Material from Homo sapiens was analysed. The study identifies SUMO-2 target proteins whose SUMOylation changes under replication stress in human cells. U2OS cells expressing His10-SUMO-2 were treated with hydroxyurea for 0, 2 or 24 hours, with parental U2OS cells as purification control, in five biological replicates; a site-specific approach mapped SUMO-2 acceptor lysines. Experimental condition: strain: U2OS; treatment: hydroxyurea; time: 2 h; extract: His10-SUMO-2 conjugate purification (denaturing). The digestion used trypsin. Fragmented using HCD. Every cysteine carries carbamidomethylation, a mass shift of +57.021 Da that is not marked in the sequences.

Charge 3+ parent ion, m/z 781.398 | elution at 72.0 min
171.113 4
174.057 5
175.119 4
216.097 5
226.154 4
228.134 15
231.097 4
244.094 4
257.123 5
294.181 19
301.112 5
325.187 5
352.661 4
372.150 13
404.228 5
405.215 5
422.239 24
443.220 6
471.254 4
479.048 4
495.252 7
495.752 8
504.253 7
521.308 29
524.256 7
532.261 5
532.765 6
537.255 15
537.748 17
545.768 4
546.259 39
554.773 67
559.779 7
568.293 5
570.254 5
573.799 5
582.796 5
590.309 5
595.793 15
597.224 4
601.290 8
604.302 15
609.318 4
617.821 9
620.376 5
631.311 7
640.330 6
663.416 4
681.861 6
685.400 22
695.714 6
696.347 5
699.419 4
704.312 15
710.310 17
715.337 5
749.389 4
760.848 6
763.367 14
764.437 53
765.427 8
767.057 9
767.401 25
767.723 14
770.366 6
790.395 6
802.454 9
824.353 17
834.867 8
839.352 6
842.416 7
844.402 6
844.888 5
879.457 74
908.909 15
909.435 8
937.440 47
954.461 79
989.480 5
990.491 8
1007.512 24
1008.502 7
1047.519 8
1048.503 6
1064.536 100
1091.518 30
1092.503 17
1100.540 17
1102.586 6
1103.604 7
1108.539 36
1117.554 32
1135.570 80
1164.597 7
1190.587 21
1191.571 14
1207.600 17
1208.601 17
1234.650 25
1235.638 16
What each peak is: 294.181 is y2 +FK; 422.239 is y3 +Q; 521.308 is y4 +V; 620.376 is y5 +V; 764.437 is y7 +GS; 879.457 is y8 +D; 1007.512 is y9 +Q; 504.253 is y9(2+); 1064.536 is y10 +G; 532.765 is y10(2+); 1135.570 is y11 +A; 568.293 is y11(2+); 1234.650 is y12 +V; 617.821 is y12(2+); 231.097 is b2 +TE; 597.224 is b5 +NDH; 710.310 is b6 +I; 824.353 is b7 +N; 937.440 is b8 +L; 1108.539 is b9 +K[+43.0058]; 554.773 is b9(2+); 1207.600 is b10 +V; 604.302 is b10(2+); 404.228 is y3-H2O; 405.215 is y3-NH3; 990.491 is y9-NH3; 495.252 is y9-H2O(2+); 495.752 is y9-NH3(2+); 1047.519 is y10-NH3; 524.256 is y10-NH3(2+); 1117.554 is y11-H2O; 559.779 is y11-NH3(2+); 609.318 is y12-NH3(2+); 1091.518 is b9-NH3; 545.768 is b9-H2O(2+); 546.259 is b9-NH3(2+); 1190.587 is b10-NH3; 595.793 is b10-NH3(2+); 631.311 is b11-NH3(2+); 171.113 is internal VA; 216.097 is internal EN-CO; 228.134 is internal IN; 244.094 is internal EN; 257.123 is internal AGQ; 301.112 is internal GQD; 372.150 is internal AGQD; 1208.601 is b10 isotope
Hits:
#1 TENDHINLK[+43.0058]VAGQDGSVVQFK (confidence 99%)
Modified residues: carbamylation on K9
Formula: C100H160N30O35
Matched intensity: 65%
Backbone bonds with an ion: 15 of 20
From protein: Small ubiquitin-related modifier 3 (SUMO3, P55854)
Protein positions: 12-32
Residues whose order the peaks leave open: T1-E2, N3-H5, G15-S16, F20-K21